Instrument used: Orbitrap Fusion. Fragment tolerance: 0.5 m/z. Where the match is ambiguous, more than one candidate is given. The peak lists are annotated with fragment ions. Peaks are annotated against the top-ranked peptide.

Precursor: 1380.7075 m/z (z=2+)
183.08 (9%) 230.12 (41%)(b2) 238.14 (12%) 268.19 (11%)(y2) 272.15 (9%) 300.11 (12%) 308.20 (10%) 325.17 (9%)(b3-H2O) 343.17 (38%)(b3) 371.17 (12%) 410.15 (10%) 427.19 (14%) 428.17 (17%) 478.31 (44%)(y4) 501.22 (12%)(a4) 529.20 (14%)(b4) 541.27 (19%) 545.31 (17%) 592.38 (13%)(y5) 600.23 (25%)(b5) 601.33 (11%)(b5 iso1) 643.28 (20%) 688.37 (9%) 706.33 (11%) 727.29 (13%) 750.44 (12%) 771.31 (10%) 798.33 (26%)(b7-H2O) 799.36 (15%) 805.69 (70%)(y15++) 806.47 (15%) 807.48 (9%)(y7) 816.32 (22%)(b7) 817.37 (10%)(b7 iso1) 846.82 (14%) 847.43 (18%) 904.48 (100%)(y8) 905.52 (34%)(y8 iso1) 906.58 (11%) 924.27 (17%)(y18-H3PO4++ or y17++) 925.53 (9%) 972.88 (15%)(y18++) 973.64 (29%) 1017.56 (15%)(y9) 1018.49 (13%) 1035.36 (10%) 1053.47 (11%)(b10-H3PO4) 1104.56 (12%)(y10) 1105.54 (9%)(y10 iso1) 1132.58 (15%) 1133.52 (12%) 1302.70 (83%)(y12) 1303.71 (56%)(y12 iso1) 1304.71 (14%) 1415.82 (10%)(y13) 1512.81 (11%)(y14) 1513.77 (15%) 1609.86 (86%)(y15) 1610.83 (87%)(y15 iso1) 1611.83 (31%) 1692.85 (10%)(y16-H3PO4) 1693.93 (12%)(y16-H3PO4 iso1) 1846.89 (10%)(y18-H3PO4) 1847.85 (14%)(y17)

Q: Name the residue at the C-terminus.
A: Lysine, symbol K.

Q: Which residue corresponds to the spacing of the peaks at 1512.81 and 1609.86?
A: A residue mass of 97.05, that of proline (P), matches the observed gap of 97.05.

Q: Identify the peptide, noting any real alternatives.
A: TQLWASEPGT(+79.97)PPLPTSLPSQNPILK(+8.01) 98%

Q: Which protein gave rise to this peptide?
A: Serrate RNA effector molecule homolog (SRRT, Q9BXP5), residues 535 to 559.

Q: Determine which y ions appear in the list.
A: y2, y4, y5, y7, y8, y9, y10, y12, y13, y14, y15, y17 and y18.